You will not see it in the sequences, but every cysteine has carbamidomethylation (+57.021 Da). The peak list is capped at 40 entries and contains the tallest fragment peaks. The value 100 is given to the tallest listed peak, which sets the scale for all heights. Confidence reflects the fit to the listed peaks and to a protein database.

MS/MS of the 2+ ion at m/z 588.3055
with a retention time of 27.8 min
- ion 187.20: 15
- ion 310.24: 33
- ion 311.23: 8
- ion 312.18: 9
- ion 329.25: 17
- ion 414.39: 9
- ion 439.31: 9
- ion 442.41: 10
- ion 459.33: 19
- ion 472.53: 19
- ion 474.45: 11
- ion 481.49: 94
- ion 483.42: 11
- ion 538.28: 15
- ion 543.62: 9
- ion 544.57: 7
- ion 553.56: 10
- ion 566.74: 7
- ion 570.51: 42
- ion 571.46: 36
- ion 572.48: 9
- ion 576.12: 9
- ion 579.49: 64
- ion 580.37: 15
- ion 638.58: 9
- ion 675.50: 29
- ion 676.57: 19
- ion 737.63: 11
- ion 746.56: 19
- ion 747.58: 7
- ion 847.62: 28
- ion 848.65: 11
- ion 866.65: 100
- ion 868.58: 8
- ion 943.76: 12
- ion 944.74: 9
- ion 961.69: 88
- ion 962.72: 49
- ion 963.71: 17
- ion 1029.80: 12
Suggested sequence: TINTAHVEYK, very strong, 99%
Molecular formula: C52H82N14O17
Theoretical neutral mass: 1174.5982 Da
Precursor mass error: -1.5 ppm
Explained intensity: 70%
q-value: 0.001
Protein match: Elongation factor Tu (tuf, Q6MU81)
Observed mass: 1174.596 Da
Order not shown by the fragments: T1-I2
Ion assignments: 187.20 (a2) | 310.24 (y2) | 312.18 (b3-NH3) | 329.25 (b3) | 439.31 (y3) | 472.53 (y8-H2O++) | 481.49 (y8++) | 483.42 (b5-H2O) | 538.28 (y4 or y9++) | 579.49 (parent-H2O++) | 638.58 (b6) | 675.50 (y5) | 737.63 (b7) | 746.56 (y6) | 747.58 (y6 13C) | 847.62 (y7) | 866.65 (b8) | 961.69 (y8) | 962.72 (y8 13C) | 1029.80 (b9)

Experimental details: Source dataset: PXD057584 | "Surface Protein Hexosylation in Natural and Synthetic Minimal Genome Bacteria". The study's record names Mycoplasmoides genitalium G37 and Mycoplasma mycoides subsp. capri str. GM12. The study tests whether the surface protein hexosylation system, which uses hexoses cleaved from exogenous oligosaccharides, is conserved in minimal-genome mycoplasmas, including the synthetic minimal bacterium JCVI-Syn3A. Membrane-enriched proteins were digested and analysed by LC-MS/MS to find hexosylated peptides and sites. Sample details: strain: JCVI-Syn3A; material: membrane-enriched cell fraction; genotype: synthetic minimal genome; medium: SP4 medium with 3 mg/mL maltose; time: stationary phase; extract: trypsin/Lys-C digest, C18 cleanup. Digestion protease: trypsin. Spectra from LTQ Orbitrap Velos Pro. Fragment tolerance: 0.5 m/z.